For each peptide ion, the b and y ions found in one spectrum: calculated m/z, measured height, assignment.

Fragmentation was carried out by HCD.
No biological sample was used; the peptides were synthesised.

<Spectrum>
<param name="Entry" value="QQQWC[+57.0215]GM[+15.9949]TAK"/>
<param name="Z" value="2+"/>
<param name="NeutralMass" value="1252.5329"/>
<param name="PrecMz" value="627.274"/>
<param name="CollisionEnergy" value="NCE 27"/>
<mz>683.285 869.364 523.254 997.423 257.124 319.198 147.113 499.215 218.150 435.186 385.183 571.262 466.233 342.146 1107.435 1125.482 731.293 563.244 788.314</mz>
<rel_int>100 89 74 48 32 15 14 13 11 10 9 6 5 4 2 2 1 1 1</rel_int>
<assignment>"y6" "y7" "y5" "y8" "b2" "y3" "y1" "y8(2+)" "y2" "y7(2+)" "b3" "b4" "y4" "y6(2+)" "b9" "y9" "b5" "y9(2+)" "b6"</assignment>
</Spectrum>

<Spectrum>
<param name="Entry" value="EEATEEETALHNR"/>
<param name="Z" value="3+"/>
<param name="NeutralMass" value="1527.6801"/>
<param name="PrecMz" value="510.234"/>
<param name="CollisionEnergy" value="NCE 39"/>
<mz>426.221 539.305 711.390 610.342 289.162 259.092 840.432 175.119 969.475 213.614 356.198 270.156 305.675 485.241 420.720 549.762 1098.517 431.177 600.286 330.130 560.220 635.805 1199.565 689.262</mz>
<rel_int>100 61 52 51 48 46 32 27 24 22 19 12 12 11 8 8 7 5 4 3 2 1 1 1</rel_int>
<assignment>"y3" "y4" "y6" "y5" "y2" "b2" "y7" "y1" "y8" "y3(2+)" "y6(2+)" "y4(2+)" "y5(2+)" "y8(2+)" "y7(2+)" "y9(2+)" "y9" "b4" "y10(2+)" "b3" "b5" "y11(2+)" "y10" "b6"</assignment>
</Spectrum>

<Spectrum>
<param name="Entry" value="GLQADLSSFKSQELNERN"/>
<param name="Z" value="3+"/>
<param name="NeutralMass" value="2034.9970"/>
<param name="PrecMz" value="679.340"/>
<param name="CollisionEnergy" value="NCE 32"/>
<mz>989.465 869.424 719.850 171.113 299.171 833.905 776.392 532.247 645.331 559.283 774.374 676.334 902.433 1117.560 632.818 289.162 933.453 418.204 370.208 1264.628 1351.660 485.235 1438.692 598.320 133.061 685.352 323.169 696.344 772.384 874.429</mz>
<rel_int>100 99 80 75 72 60 52 48 44 38 37 35 27 26 24 22 19 18 17 12 11 9 8 6 5 2 2 2 1 1</rel_int>
<assignment>"y8" "y15(2+)" "y12(2+)" "b2" "b3" "y14(2+)" "y13(2+)" "y4" "y5" "y9(2+)" "y6" "y11(2+)" "y7" "y9" "y10(2+)" "y2" "y16(2+)" "y3" "b4" "y10" "y11" "b5" "y12" "b6" "y1" "b7" "y5(2+)" "b13(2+)" "b8" "b16(2+)"</assignment>
</Spectrum>

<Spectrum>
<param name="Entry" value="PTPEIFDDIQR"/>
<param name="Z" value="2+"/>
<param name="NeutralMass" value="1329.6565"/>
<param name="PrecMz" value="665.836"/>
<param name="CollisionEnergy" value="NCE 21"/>
<mz>566.785 1132.563 199.108 617.309 793.384 906.468 538.287 646.315 425.203 531.289 416.262 1035.510 175.119 1233.611 800.383 685.356 915.409 303.178</mz>
<rel_int>100 19 16 7 6 3 3 2 2 2 2 1 1 1 1 1 1 1</rel_int>
<assignment>"y9(2+)" "y9" "b2" "y10(2+)" "y6" "y7" "b5" "y5" "b4" "y4" "y3" "y8" "y1" "y10" "b7" "b6" "b8" "y2"</assignment>
</Spectrum>

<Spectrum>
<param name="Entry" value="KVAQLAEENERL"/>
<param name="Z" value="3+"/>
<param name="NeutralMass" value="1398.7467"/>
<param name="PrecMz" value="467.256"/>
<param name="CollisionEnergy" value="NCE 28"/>
<mz>540.350 789.374 427.266 660.331 531.289 611.388 740.430 860.411 417.246 306.197 288.203 270.679 266.148 132.102 214.137 299.208 430.709 634.833 869.473 330.669 395.190 228.171 487.251 370.719 973.495 435.240</mz>
<rel_int>100 91 70 63 59 36 19 19 17 13 12 11 5 5 5 4 4 4 3 3 2 2 2 2 1 1</rel_int>
<assignment>"b5" "y6" "b4" "y5" "y4" "b6" "b7" "y7" "y3" "b6(2+)" "y2" "b5(2+)" "y4(2+)" "y1" "b4(2+)" "b3" "y7(2+)" "b11(2+)" "b8" "y5(2+)" "y6(2+)" "b2" "y8(2+)" "b7(2+)" "y8" "b8(2+)"</assignment>
</Spectrum>

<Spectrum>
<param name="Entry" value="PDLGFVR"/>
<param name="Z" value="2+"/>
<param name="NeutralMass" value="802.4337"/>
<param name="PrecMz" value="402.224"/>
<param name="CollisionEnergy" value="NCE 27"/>
<mz>706.388 591.361 213.087 478.277 175.119 421.256 326.171</mz>
<rel_int>100 85 61 56 12 8 6</rel_int>
<assignment>"y6" "y5" "b2" "y4" "y1" "y3" "b3"</assignment>
</Spectrum>

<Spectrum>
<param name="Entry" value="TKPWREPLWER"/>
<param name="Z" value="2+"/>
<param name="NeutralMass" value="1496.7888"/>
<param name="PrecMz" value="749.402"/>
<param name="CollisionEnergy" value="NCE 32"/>
<mz>175.119 634.830 1323.684 700.378 798.426 230.150 829.420 669.383 490.241 1194.642 698.878</mz>
<rel_int>100 67 46 45 22 22 21 11 10 8 7</rel_int>
<assignment>"y1" "y9(2+)" "b10" "y5" "b6" "b2" "y6" "b5" "y3" "b9" "y10(2+)"</assignment>
</Spectrum>

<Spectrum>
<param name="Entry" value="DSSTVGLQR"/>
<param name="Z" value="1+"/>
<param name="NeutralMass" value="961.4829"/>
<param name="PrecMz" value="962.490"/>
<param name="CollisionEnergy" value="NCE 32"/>
<mz>847.463 175.119 547.236 473.283 660.320 572.352 673.399 416.262 760.431 303.178</mz>
<rel_int>100 30 9 7 4 4 4 3 3 2</rel_int>
<assignment>"y8" "y1" "b6" "y4" "b7" "y5" "y6" "y3" "y7" "y2"</assignment>
</Spectrum>

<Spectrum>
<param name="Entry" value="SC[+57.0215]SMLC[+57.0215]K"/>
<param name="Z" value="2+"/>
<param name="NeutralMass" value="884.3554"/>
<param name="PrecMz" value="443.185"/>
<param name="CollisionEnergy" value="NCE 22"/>
<mz>638.300 248.070 399.669 307.143 420.228 551.268 147.113 335.102 798.331 579.227</mz>
<rel_int>100 40 18 10 9 9 9 5 2 2</rel_int>
<assignment>"y5" "b2" "y6(2+)" "y2" "y3" "y4" "y1" "b3" "y6" "b5"</assignment>
</Spectrum>

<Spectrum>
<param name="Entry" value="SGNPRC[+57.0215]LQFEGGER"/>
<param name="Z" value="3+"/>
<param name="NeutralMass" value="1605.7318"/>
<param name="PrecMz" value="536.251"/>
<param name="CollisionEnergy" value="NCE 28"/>
<mz>674.825 694.315 418.204 547.247 457.219 913.431 731.846 785.372 393.190 822.374 145.061 259.104 548.248 760.357 530.753 347.661 672.288 175.119 361.183 626.299 595.275 1060.499 336.648 411.691 512.258 274.127 1095.489 304.162</mz>
<rel_int>100 66 47 39 17 16 15 12 11 11 10 10 8 6 6 5 4 4 3 3 3 2 2 2 2 2 1 1</rel_int>
<assignment>"y11(2+)" "y6" "y4" "y5" "b8(2+)" "b8" "y12(2+)" "b7" "b7(2+)" "y7" "b2" "b3" "y9(2+)" "y13(2+)" "b9(2+)" "y6(2+)" "b6" "y1" "y3" "y10(2+)" "b10(2+)" "b9" "b6(2+)" "y7(2+)" "b5" "y5(2+)" "y9" "y2"</assignment>
</Spectrum>

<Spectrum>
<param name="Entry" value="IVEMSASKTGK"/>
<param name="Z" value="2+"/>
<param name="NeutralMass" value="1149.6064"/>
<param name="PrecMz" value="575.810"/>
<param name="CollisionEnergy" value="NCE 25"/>
<mz>938.461 213.160 469.734 809.419 678.378 519.268 342.202 147.113 591.346 520.309 305.182 204.134 1037.530 947.487</mz>
<rel_int>100 57 49 36 33 25 25 12 12 9 5 4 4 4</rel_int>
<assignment>"y9" "b2" "y9(2+)" "y8" "y7" "y10(2+)" "b3" "y1" "y6" "y5" "y3" "y2" "y10" "b9"</assignment>
</Spectrum>

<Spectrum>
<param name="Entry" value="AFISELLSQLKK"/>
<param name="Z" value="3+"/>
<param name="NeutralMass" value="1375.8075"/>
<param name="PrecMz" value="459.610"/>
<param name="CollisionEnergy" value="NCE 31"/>
<mz>523.316 579.858 603.382 219.113 716.466 1045.625 829.551 958.593 653.392 147.113 479.800 415.279 275.208 388.292 516.350 332.197 302.195</mz>
<rel_int>100 96 56 55 49 43 39 21 20 18 17 14 14 7 6 5 3</rel_int>
<assignment>"y9(2+)" "y10(2+)" "y5" "b2" "y6" "y9" "y7" "y8" "y11(2+)" "y1" "y8(2+)" "y7(2+)" "y2" "y3" "y4" "b3" "y5(2+)"</assignment>
</Spectrum>

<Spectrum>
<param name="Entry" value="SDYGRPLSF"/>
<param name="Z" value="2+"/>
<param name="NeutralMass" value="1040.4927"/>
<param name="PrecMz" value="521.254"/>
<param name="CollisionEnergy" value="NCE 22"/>
<mz>839.441 166.086 676.378 253.118 203.066 420.224 789.389 876.421 579.252 463.255 438.714 366.130 477.738 619.356 954.468 395.198 423.151 338.656 366.202</mz>
<rel_int>100 93 78 72 64 62 43 37 29 26 24 14 7 7 6 3 2 1 1</rel_int>
<assignment>"y7" "y1" "y6" "y2" "b2" "y7(2+)" "b7" "b8" "b5" "y4" "b8(2+)" "b3" "y8(2+)" "y5" "y8" "b7(2+)" "b4" "b6(2+)" "y3"</assignment>
</Spectrum>